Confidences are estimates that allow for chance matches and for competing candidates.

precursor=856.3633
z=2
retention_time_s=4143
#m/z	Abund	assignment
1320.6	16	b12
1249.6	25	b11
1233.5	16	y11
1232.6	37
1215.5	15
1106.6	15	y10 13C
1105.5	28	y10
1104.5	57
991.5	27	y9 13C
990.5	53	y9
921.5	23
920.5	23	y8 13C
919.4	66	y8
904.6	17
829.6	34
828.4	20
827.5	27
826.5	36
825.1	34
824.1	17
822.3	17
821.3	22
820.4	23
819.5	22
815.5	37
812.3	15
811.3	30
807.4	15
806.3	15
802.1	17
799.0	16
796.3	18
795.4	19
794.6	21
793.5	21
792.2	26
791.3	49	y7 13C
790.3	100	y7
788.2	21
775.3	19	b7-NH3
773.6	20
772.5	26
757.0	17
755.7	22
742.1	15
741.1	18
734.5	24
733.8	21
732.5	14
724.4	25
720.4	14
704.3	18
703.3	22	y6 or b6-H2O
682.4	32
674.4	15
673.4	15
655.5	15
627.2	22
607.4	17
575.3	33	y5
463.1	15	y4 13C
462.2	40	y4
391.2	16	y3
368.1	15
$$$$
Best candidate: MSQMQDAESQIAESR via the M+1 peak (80%) / MSQ(deam)MQDAESQIAESR (5%)
Neutral mass: 1710.712 Da (M+1 peak)

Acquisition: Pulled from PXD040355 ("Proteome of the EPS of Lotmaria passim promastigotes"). Sample conditions: organism: Lotmaria passim; material: extracellular polymeric substances with extracellular vesicles from promastigotes; time: late-log phase; extract: 100,000 x g ultracentrifugation pellet, in-gel trypsin digest. Proteins were proteolysed with trypsin. Instrument: LTQ Orbitrap Velos, CID. The fragment scans are low resolution (about ±0.5 m/z).